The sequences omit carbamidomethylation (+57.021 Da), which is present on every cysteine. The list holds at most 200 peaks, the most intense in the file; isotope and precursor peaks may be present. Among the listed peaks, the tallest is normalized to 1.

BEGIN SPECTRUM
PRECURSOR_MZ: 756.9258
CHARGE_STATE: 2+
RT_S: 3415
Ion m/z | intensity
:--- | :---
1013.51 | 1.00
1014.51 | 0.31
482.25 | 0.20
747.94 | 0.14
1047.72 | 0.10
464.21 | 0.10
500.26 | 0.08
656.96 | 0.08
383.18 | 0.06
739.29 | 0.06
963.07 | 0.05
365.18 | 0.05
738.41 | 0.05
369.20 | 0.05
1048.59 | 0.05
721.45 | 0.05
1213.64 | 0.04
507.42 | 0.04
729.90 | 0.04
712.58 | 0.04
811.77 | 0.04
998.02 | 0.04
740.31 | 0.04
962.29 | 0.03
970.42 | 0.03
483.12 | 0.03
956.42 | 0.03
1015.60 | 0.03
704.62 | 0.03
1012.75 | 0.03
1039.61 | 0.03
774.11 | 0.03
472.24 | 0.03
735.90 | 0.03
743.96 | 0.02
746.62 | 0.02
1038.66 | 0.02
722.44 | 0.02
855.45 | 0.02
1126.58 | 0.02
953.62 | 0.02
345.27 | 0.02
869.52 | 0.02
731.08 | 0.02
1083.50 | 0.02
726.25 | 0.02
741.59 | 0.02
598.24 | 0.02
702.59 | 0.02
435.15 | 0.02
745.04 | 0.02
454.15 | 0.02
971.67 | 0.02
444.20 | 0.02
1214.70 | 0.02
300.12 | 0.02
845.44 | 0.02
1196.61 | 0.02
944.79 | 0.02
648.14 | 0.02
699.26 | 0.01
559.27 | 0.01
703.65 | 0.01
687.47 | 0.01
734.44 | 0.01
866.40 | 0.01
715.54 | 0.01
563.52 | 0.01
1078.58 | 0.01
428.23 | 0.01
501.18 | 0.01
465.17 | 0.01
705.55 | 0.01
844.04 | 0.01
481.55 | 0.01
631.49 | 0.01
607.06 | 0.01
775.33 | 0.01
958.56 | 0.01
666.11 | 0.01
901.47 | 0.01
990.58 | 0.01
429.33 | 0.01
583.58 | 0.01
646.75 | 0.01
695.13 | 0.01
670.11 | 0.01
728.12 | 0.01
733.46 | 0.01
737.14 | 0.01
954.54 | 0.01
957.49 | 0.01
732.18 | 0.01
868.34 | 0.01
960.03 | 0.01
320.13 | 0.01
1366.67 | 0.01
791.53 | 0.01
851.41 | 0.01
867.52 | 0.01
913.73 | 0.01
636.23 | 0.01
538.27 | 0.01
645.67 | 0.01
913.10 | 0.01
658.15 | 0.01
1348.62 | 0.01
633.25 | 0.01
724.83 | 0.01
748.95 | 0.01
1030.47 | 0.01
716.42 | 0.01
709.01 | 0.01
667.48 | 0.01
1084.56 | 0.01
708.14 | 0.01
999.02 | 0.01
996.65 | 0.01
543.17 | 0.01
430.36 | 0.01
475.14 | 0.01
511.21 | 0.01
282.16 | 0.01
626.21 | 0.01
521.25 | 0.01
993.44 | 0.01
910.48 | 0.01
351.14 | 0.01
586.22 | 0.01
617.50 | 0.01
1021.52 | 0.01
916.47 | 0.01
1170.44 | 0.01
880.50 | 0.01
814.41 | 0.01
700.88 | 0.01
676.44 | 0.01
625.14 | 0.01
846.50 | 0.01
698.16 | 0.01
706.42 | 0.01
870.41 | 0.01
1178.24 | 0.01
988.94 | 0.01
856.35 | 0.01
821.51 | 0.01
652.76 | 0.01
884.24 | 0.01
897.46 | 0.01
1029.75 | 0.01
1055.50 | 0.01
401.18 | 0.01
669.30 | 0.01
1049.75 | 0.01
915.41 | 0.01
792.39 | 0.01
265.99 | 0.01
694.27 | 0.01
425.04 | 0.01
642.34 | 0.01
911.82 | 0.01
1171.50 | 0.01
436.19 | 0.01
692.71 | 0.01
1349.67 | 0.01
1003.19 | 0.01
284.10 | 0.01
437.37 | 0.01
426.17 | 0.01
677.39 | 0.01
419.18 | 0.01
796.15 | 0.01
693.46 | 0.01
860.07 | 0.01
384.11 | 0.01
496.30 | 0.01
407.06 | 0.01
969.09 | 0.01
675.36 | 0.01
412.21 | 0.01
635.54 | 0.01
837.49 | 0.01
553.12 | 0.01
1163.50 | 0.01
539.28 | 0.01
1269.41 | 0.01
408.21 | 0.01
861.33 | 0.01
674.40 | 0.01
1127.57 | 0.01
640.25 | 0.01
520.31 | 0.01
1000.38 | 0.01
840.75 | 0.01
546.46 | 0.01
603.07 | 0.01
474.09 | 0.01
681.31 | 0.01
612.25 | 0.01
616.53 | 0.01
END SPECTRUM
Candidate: TVVSIPCGPTALAVK, very high, 99%
Monoisotopic mass: 1511.8382 Da
Explained intensity: 44%
Backbone bonds with an ion: 4 of 14
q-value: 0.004
Fragment matches: 369.20 (b4-H2O); 472.24 (a5); 482.25 (b5-H2O); 483.12 (b5-H2O isotope); 500.26 (b5); 501.18 (b5 isotope); 507.42 (y10^2+); 656.96 (y13^2+); 738.41 (y8-H2O); 747.94 (precursor-H2O^2+); 1013.51 (y10); 1014.51 (y10 isotope); 1126.58 (y11); 1127.57 (y11 isotope); 1213.64 (y12); 1214.70 (y12 isotope)

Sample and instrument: Digestion of the proteins employed trypsin. Ions fragmented via CID. Fragment masses are of low resolution, good to about 0.5 m/z.